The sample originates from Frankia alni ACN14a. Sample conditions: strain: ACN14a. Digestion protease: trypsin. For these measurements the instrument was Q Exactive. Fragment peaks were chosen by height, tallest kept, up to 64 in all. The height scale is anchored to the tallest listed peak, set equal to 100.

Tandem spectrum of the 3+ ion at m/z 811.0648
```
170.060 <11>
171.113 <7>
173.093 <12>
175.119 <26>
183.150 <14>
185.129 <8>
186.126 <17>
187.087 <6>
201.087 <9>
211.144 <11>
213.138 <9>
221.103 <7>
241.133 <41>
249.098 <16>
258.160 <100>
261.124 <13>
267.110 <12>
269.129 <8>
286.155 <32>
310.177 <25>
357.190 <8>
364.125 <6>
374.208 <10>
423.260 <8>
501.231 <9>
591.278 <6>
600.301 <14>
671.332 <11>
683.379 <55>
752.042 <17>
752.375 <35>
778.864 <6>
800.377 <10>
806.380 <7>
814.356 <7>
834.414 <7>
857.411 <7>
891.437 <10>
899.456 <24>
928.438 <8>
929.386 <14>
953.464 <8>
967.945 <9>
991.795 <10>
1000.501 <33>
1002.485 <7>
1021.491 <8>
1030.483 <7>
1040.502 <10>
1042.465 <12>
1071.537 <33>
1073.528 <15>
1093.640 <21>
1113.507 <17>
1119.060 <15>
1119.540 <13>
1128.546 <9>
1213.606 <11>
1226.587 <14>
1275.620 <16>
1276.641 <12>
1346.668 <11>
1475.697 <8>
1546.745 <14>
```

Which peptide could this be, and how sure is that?
- WVAEDGKVAEAGFATSEPYIYK [near certain]

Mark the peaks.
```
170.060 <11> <none>
171.113 <7> <VA internal>
173.093 <12> <AT internal>
175.119 <26> <none>
183.150 <14> <none>
185.129 <8> <none>
186.126 <17> <none>
187.087 <6> <none>
201.087 <9> <AE internal>
211.144 <11> <none>
213.138 <9> <none>
221.103 <7> <none>
241.133 <41> <none>
249.098 <16> <none>
258.160 <100> <a_2>
261.124 <13> <PY internal>
267.110 <12> <none>
269.129 <8> <none>
286.155 <32> <b_2>
310.177 <25> <y_2>
357.190 <8> <b_3>
364.125 <6> <none>
374.208 <10> <PYI internal>
423.260 <8> <y_3>
501.231 <9> <none>
591.278 <6> <none>
600.301 <14> <none>
671.332 <11> <none>
683.379 <55> <y_5>
752.042 <17> <none>
752.375 <35> <none>
778.864 <6> <none>
800.377 <10> <none>
806.380 <7> <none>
814.356 <7> <none>
834.414 <7> <none>
857.411 <7> <none>
891.437 <10> <none>
899.456 <24> <y_7>
928.438 <8> <none>
929.386 <14> <none>
953.464 <8> <none>
967.945 <9> <none>
991.795 <10> <none>
1000.501 <33> <y_8>
1002.485 <7> <none>
1021.491 <8> <none>
1030.483 <7> <none>
1040.502 <10> <none>
1042.465 <12> <none>
1071.537 <33> <y_9>
1073.528 <15> <y_20^2>
1093.640 <21> <none>
1113.507 <17> <none>
1119.060 <15> <none>
1119.540 <13> <none>
1128.546 <9> <none>
1213.606 <11> <none>
1226.587 <14> <none>
1275.620 <16> <y_11>
1276.641 <12> <none>
1346.668 <11> <y_12>
1475.697 <8> <y_13>
1546.745 <14> <y_14>
```

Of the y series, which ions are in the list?
y2, y3, y5, y7, y8, y9, y11, y12, y13, y14 and y20.

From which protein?
Uncharacterized protein (FRAAL4357, Q0RHM7), residues 224 to 245.

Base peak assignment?
m/z 258.160 corresponds to a_2, i.e. the first 2 residues (WV), charge 1+, minus CO.